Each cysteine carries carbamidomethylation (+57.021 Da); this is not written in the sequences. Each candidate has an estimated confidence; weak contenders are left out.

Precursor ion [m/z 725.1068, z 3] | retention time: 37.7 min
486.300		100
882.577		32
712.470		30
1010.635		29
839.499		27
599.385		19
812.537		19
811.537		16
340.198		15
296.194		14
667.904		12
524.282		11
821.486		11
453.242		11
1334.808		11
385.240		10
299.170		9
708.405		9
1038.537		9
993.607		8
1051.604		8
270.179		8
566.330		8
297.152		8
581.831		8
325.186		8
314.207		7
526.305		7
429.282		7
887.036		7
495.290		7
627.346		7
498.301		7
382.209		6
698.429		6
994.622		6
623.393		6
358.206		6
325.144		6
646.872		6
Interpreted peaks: {"b3+": 314.21, "b5+": 486.30, "b6+": 599.39, "b7+": 712.47}
First choice: SLIATILYLITSIVVLVEGR - 0.75; or anything else - 0.25
Observed mass: 2172.299 Da

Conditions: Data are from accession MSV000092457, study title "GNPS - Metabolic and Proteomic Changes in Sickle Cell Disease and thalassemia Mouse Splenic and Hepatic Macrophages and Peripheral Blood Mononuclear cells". The sample material stems from Mus musculus. Sample details: material: spleen macrophages; health: beta-thalassemia; genotype: Hbbth3/+ (heterozygous beta1/beta2 globin deletion). Cleaved with trypsin. Source instrument: timsTOF Pro 2.